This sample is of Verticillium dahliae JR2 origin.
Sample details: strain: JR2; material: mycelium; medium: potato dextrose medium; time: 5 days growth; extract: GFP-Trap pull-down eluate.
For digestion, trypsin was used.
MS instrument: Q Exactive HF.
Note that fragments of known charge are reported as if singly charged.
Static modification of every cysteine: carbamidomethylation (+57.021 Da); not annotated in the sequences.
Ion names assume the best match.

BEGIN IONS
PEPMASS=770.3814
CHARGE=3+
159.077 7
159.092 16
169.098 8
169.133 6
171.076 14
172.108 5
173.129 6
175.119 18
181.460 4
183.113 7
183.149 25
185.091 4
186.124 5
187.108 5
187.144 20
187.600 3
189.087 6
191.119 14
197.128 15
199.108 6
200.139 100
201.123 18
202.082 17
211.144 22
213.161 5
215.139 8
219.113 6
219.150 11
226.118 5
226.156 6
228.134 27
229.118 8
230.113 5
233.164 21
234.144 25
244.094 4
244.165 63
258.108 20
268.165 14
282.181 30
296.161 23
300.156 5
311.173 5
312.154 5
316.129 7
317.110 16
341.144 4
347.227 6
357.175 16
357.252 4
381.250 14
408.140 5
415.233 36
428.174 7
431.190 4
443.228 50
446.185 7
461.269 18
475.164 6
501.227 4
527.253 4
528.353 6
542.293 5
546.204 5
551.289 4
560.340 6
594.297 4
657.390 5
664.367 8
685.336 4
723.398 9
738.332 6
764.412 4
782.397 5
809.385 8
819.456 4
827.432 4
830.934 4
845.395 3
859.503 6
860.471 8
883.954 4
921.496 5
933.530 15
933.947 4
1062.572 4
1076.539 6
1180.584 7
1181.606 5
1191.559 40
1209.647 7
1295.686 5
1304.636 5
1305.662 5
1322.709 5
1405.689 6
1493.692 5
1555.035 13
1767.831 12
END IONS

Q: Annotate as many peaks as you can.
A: 443.228 is b4, 1191.559 is y10, 415.233 is a4, 234.144 is y2, 296.161 is b3, 461.269 is y4, 197.128 is a2, 268.165 is a3, 1767.831 is y16, 723.398 is y6, 860.471 is y7, 347.227 is y3, 1405.689 is y12, 1076.539 is y9, 560.340 is y5, 1304.636 is y11, 542.293 is b5, 933.947 is y17^2

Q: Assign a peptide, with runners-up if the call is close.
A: [Gln->pyro-Glu]-QLAFVSSTSTIDTDHYVNLSK [0.99]